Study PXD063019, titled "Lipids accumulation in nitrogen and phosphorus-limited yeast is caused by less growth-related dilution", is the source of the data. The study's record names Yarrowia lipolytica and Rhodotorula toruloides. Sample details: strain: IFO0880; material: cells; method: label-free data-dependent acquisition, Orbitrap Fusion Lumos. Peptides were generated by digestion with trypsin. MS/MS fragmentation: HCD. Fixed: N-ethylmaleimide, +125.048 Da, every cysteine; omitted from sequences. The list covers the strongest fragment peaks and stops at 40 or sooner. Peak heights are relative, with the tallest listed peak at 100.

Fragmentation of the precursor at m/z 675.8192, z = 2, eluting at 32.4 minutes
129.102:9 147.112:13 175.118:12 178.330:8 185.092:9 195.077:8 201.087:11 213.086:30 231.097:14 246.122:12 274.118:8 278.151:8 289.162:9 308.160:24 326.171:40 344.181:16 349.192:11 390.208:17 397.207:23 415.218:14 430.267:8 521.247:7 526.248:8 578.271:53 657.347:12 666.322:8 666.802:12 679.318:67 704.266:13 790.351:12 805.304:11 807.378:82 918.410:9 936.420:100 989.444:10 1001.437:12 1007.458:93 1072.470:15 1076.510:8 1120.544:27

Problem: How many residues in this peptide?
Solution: A total of 12 residues.

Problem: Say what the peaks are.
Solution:
| m/z | ion |
|---|---|
| 175.118 | y1 |
| 289.162 | y2 |
| 390.208 | y3 |
| 521.247 | y4 |
| 578.271 | y5 |
| 679.318 | y6 |
| 807.378 | y7 |
| 936.420 | y8 |
| 1007.458 | y9 |
| 1120.544 | y10 |
| 231.097 | b2 |
| 344.181 | b3 |
| 415.218 | b4 |
| 790.351 | y7-NH3 |
| 918.410 | y8-H2O |
| 989.444 | y9-H2O |
| 213.086 | b2-H2O |
| 326.171 | b3-H2O |
| 397.207 | b4-H2O |
| 526.248 | b5-H2O |
| 201.087 | AE internal |

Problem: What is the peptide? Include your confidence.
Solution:
#1 ETLAEQTGMTNR, high, 99%

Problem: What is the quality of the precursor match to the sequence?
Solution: The expected m/z is 675.8195, making the error -0.5 ppm.